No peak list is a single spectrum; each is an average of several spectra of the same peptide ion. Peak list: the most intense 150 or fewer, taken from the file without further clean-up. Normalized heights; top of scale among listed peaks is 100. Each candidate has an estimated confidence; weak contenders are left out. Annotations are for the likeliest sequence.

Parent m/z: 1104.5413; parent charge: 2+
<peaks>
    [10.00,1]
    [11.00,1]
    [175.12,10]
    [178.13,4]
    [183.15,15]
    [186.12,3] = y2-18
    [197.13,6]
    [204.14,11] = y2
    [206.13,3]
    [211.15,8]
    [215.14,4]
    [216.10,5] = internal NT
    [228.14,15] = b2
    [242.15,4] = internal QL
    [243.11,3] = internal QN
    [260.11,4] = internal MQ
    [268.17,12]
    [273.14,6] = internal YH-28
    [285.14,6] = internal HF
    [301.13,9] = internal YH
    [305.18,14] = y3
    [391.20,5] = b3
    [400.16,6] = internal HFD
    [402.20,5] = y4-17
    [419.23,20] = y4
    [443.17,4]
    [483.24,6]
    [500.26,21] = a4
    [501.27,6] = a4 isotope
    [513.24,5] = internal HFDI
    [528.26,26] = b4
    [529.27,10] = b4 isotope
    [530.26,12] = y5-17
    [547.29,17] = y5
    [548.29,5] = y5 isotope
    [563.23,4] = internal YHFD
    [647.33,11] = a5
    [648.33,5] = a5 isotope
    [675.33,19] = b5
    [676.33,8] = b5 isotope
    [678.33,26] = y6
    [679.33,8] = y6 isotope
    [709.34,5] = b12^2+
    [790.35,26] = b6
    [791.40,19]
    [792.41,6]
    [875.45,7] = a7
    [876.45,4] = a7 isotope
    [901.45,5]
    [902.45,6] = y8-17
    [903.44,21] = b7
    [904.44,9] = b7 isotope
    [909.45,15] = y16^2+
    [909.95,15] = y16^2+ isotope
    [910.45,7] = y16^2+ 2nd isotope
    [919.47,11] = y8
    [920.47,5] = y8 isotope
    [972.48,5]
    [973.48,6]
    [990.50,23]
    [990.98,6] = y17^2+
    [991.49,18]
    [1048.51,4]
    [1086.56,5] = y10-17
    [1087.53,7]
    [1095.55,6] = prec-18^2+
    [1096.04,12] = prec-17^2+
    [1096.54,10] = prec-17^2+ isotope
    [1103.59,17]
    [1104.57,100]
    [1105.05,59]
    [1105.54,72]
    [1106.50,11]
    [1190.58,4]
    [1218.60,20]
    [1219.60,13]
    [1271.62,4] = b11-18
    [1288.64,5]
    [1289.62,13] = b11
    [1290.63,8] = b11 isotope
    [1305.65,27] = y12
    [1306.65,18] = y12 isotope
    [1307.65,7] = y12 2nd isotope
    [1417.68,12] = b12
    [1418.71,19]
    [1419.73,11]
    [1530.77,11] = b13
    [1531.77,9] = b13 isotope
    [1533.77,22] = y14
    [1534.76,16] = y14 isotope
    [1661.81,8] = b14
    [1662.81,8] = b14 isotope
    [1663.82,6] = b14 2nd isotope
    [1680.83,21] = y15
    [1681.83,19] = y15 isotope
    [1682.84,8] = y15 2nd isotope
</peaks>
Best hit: LNYHFDISDIAQLMQNTGK (99%)
Monoisotopic mass: 2207.0681 Da
Intensity explained: 58%
Backbone bonds with an ion: 13 of 18
Species: Escherichia coli
Order not shown by the fragments: L1-N2, S8-A11, G18-K19

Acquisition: Sampled organism(s): Escherichia coli. Fragmentation type: HCD.